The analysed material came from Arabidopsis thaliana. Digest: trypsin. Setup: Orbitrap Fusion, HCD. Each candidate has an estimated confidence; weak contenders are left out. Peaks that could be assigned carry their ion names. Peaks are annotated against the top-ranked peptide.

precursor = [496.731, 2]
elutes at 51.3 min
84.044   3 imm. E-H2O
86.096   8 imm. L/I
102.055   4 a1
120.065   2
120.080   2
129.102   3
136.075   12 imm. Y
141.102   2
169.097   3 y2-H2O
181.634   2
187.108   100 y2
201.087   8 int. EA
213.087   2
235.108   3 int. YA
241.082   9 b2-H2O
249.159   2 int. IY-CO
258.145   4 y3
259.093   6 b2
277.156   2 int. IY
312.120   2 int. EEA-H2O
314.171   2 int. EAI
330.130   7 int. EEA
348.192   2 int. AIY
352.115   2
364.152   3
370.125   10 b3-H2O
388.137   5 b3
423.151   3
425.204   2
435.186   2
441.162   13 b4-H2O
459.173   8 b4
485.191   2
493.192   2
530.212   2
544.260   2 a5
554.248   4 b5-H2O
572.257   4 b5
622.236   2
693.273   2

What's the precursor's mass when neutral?
991.447 Da, found by subtracting 1.00728 from the m/z and multiplying the difference by 2.

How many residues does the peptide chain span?
The peptide has 9 residues.

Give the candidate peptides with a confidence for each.
1. EEEAIYAPA (0.99)

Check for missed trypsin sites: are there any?
No, none.

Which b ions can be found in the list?
b2, b3, b4 and b5.